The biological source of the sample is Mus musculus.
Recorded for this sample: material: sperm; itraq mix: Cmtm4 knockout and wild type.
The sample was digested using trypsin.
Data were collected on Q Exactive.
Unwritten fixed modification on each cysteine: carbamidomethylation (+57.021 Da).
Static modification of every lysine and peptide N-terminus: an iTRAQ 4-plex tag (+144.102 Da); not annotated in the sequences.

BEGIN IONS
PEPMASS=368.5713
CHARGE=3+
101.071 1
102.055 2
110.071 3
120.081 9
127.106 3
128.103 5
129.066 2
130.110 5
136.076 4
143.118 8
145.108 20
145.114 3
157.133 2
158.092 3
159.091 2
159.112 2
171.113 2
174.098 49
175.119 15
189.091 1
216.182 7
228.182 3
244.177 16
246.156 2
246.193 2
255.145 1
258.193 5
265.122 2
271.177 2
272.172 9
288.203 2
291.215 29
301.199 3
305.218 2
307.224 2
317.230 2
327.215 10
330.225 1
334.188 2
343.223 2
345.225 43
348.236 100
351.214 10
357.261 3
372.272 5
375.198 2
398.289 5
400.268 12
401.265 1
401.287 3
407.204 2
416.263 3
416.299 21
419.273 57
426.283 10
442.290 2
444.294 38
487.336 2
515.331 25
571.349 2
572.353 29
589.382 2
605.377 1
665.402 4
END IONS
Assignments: 291.22: y1 +K; 348.24: y2 +G; 419.27: y3 +A; 589.38: y5 +GL; 244.18: b1 +V; 345.23: b2 +T; 444.29: b3 +V; 515.33: b4 +A; 572.35: b5 +G; 330.23: y2-H2O; 401.27: y3-H2O; 327.22: b2-H2O; 426.28: b3-H2O; 216.18: a1; 317.23: a2; 416.30: a3; 487.34: a4; 101.07: internal AG-CO; 129.07: internal AG; 143.12: internal VA-CO; 171.11: internal VA; 145.11: whole tag
Suggested sequence: VTVAGLAGK
Probability: 0.99
PTMs: only the fixed ones
Molecular formula: C44[13C]6H90N12[15N]2O13
Monoisotopic mass: 1102.6954 Da
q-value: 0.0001
Protein match: Parkinson disease protein 7 homolog (Park7, Q99LX0)
Position in protein: 33-41
Neutral mass: 1102.692 Da